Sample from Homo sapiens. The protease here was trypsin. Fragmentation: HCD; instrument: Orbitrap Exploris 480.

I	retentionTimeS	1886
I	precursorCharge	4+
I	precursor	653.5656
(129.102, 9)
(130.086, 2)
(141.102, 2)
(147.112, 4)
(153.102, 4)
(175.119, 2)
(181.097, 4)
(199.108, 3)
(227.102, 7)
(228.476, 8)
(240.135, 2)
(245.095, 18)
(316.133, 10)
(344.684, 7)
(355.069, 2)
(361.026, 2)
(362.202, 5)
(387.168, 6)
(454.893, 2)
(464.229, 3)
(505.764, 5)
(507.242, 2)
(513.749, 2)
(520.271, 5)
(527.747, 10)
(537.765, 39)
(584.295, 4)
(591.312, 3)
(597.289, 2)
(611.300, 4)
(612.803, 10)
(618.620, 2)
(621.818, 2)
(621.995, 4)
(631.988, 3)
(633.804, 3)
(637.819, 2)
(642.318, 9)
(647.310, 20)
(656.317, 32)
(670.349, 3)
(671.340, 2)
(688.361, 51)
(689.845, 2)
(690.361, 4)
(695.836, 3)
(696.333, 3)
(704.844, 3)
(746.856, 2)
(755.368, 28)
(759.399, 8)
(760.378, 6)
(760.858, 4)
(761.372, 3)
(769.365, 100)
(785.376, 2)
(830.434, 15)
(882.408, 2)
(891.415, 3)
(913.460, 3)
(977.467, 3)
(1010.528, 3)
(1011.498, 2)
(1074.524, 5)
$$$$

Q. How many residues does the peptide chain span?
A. Length: 25 residues.

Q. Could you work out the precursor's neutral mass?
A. 2610.233 Da [(m/z − 1.00728) × 4].

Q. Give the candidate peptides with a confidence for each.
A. {"RARGPEEEEIGSPEPM(ox)AAPASASQK": "99%"}

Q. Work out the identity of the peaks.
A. 769.365 (b14^2) | 688.361 (y7) | 537.765 (y11^2) | 656.317 (b12^2) | 647.310 (b12-H2O^2) | 245.095 (int. PM(ox)) | 830.434 (y9) | 612.803 (b11^2) | 527.747 (b9^2) | 316.133 (int. PM(ox)A) | 129.102 (y1-H2O) | 759.399 (y8) | 344.684 (y7^2) | 227.102 (int. PE) | 387.168 (int. PM(ox)AA) | 520.271 (y5) | 362.202 (y3) | 1074.524 (y11) | 505.764 (y11-CH4SO^2) | 760.858 (b14-NH3^2) | 584.295 (b10^2) | 147.112 (y1) | 891.415 (b16^2) | 591.312 (y6) | 696.333 (b13-NH3^2) | 704.844 (b13^2) | 977.467 (y10) | 1010.528 (y11-CH4SO) | 199.108 (int. PE-CO) | 695.836 (b13-H2O^2) | 670.349 (y7-H2O) | 240.135 (int. AAP) | 882.408 (b16-H2O^2) | 130.086 (y1-NH3) | 671.340 (y7-NH3)